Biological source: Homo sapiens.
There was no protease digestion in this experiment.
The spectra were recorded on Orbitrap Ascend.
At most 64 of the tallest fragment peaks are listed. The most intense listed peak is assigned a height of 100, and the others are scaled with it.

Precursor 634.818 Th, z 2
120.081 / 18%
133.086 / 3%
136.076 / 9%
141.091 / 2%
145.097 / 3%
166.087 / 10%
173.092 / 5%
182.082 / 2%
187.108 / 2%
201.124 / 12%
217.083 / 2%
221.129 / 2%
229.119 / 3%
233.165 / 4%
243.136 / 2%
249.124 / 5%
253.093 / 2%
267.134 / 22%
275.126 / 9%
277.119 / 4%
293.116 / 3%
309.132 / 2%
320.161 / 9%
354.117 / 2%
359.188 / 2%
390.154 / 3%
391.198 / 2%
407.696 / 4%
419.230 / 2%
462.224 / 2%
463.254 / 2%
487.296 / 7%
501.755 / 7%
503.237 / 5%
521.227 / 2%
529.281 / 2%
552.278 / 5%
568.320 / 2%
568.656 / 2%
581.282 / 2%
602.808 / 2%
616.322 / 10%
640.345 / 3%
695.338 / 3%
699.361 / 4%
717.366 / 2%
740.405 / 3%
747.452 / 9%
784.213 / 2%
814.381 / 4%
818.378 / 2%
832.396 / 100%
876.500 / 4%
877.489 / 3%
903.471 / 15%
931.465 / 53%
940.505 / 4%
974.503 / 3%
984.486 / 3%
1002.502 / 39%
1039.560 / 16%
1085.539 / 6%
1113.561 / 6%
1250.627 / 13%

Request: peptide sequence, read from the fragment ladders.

The precursor at m/z 634.818 with charge 2+ has a neutral mass of 1267.621 Da.

b series, read from the N-terminus, starting from a proton (1.007):
b2 275.126: +274.119 = possibly H + H
b3 390.154: +115.028 = D
b4 503.237: +113.083 = L/I
b5 616.322: +113.085 = L/I
b6 717.366: +101.044 = T
b7 832.396: +115.030 = D
b8 931.465: +99.069 = V
b9 1002.502: +71.037 = A
From the final b ion to the whole peptide (MH+ minus water): 248.12 = a mass that would fit F + T

These singly charged ions give only part of the sequence: [274.119]DLLTDVA[248.12]. L stands for leucine or isoleucine, which have the same mass.

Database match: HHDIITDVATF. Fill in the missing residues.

Gap 274.119 -> HH (274.118)
Gap 248.12 -> TF (248.116)
The whole peptide comes to 1267.620 Da, against 1267.621 measured.

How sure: confident
Fragment annotation: y_1 +F (166.087), y_2 +T (267.134), b_2 +HH (275.126), b_3 +D (390.154), b_4 +I (503.237), b_5 +I (616.322), b_6 +T (717.366), b_6++ (359.188), b_7 +D (832.396), b_8 +V (931.465), b_9 +A (1002.502), b_9++ (501.755), b_10++ +T (552.278), y_2-H2O (249.124), y_3-H2O (320.161), y_4-H2O (419.230), y_10-H2O (1113.561), b_6-H2O (699.361), b_7-H2O (814.381), b_7-H2O++ (407.696), b_9-H2O (984.486), b_10-H2O (1085.539), a_8 (903.471), a_9 (974.503), int(AT-CO) (145.097), int(AT) (173.092), int(DI-CO) (201.124), int(TD) (217.083), int(DI) (229.119), int(HD) (253.093), imm F (120.081)